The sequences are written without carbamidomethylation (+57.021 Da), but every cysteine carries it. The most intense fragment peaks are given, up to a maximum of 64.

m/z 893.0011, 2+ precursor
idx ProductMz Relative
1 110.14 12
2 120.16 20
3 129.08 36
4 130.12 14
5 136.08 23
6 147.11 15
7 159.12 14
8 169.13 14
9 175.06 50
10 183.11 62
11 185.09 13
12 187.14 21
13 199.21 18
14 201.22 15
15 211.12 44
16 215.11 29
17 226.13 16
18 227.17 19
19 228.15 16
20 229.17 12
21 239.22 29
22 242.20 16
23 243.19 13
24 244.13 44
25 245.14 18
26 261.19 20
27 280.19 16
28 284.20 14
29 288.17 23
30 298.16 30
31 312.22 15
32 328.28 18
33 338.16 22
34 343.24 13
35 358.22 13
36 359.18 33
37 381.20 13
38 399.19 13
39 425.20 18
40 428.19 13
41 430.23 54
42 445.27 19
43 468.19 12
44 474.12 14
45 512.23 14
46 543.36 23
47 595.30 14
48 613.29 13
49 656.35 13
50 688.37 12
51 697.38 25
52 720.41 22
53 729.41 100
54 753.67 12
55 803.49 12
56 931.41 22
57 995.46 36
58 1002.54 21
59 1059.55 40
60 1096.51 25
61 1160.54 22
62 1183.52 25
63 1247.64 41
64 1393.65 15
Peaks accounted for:
y1 175.06
y2 288.17
y3 359.18
y4 430.23
y5 543.36
y6 656.35
y7 803.49
y8 931.41
y9 1002.54
y10 1059.55
y11 1160.54
y12 1247.64
y14²⁺ 729.41
b2 215.11
b3 328.28
b4 425.20
a2 187.14
First choice: VDIPLSTGAQM[Oxidation]LIAAIR - 0.99
Mods: oxidation on M11
Formula: C78H137N21O24S
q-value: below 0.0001

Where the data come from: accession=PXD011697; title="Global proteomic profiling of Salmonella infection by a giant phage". Sample species: Salmonella phage SPN3US. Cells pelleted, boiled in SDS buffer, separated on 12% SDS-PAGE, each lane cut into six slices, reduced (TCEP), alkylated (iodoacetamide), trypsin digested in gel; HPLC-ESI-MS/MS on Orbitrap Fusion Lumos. Enzyme used for proteolysis: trypsin. Mass spectrometer: Orbitrap Fusion Lumos. Fragments were measured at unit resolution, so match them within 0.5 m/z.